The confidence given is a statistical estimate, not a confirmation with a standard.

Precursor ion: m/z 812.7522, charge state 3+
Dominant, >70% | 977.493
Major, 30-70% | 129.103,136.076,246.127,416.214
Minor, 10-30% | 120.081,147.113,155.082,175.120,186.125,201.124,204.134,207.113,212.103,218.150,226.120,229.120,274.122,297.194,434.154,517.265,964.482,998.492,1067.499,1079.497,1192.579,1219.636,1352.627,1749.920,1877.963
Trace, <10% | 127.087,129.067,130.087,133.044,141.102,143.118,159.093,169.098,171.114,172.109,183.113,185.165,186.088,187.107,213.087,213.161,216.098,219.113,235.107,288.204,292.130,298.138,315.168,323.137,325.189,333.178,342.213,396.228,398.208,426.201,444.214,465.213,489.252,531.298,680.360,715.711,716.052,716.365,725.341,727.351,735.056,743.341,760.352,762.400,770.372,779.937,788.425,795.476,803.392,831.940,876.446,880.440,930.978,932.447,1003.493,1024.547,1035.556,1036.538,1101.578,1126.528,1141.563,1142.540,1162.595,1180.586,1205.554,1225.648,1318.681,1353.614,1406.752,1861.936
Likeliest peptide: AYGPGLQSSGLSVGK(+57.02)PAEFTVDAK
Assignment confidence: 75%
Interpreted peaks: F immonium at 120.08, y1-H2O at 129.10, y1-NH3 at 130.09, Y immonium at 136.08, y1 at 147.11, y2-NH3 at 201.12, a2 at 207.11, internal GPG at 212.10, y2 at 218.15, b2 at 235.11, b3-H2O at 274.12, b3 at 292.13, internal PAE at 298.14, y3-H2O at 315.17, internal GPGL at 325.19, y3 at 333.18, internal VGK(+57.02) at 342.21, internal PGLQ at 396.23, internal LQSS at 416.21, y9^2 at 489.25, y6 at 680.36, y21^3 at 715.71, y21^3 isotope at 716.05, y15^2 at 788.43, y16^2 at 831.94, y8 at 880.44, y18-NH3^2 at 930.98, y9 at 977.49, y20^2 at 1024.55, y22^2 at 1101.58, y11 at 1219.64, y17 at 1749.92, y18 at 1877.96

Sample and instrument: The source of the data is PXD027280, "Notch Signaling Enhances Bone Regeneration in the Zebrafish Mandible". Sample organism: Danio rerio. Sample details: material: regenerating mandible tissue. enzyme=trypsin. These spectra were measured on Q Exactive HF. Multiply charged fragments may be listed at their singly charged m/z, since the data were charge-deconvoluted.